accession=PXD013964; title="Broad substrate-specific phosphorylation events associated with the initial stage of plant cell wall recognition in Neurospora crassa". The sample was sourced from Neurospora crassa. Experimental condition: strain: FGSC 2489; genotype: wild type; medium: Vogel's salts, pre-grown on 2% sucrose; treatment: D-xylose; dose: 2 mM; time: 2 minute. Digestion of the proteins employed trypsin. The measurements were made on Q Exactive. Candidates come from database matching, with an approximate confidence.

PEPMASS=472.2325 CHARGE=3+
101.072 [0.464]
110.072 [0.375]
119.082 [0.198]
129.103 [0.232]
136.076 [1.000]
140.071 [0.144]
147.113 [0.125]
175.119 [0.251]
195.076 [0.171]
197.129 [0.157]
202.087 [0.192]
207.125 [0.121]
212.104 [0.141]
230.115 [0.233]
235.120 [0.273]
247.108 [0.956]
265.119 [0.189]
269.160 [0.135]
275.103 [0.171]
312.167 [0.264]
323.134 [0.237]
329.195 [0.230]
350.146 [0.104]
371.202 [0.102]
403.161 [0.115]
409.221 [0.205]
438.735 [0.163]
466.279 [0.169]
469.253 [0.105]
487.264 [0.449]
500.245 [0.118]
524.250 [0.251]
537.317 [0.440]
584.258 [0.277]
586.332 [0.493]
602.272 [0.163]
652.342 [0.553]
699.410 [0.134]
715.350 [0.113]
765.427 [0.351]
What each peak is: y1 at 147.113 | y3 at 466.279 | y4 at 537.317 | y4++ at 269.160 | y5 at 652.342 | y6 at 765.427 | y1-H2O at 129.103 | y7-NH3++ at 438.735 | b2-H2O at 275.103 | b3-H2O at 403.161 | a2 at 265.119 | imm Q at 101.072 | imm Y at 136.076
Sequences that fit:
#1 EYQTQIDAYRK, probable
Elemental formula: C62H95N17O21 | Mass error: -9.3 ppm | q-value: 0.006 | Residues whose order the peaks leave open: E1-Q5, Y9-R10